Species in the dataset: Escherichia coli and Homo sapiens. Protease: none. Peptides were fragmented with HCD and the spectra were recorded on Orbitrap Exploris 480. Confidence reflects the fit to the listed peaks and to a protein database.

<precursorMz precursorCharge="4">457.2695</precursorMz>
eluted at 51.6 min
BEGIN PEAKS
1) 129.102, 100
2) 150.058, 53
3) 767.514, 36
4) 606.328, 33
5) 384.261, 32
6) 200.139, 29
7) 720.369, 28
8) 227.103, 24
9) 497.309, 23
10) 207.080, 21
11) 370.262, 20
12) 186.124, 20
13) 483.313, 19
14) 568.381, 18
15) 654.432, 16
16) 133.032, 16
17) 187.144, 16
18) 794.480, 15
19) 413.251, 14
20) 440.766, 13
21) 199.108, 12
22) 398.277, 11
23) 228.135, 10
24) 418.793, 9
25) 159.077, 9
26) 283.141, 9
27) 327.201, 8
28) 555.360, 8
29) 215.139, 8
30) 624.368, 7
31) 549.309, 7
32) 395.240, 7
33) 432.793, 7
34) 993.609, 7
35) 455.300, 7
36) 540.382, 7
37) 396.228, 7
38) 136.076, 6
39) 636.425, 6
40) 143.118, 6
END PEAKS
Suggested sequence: AKAVGKVIPELNGKLTGM (toss-up); or AKAVGKVLPELNGKLTGM (toss-up)
Marked peaks (first sequence): 150.058 (y1); 159.077 (internal TG); 186.124 (internal GK); 187.144 (internal LT-CO); 199.108 (internal PE-CO); 200.139 (b2); 207.080 (y2); 215.139 (internal LT); 227.103 (internal PE); 228.135 (internal LN); 384.261 (b8++); 398.277 (internal GKVI); 413.251 (internal LNGK); 497.309 (b10++); 549.309 (y5); 555.360 (b6); 606.328 (y6); 636.425 (b7-H2O); 654.432 (b7); 720.369 (y7); 767.514 (b8); 993.609 (b10)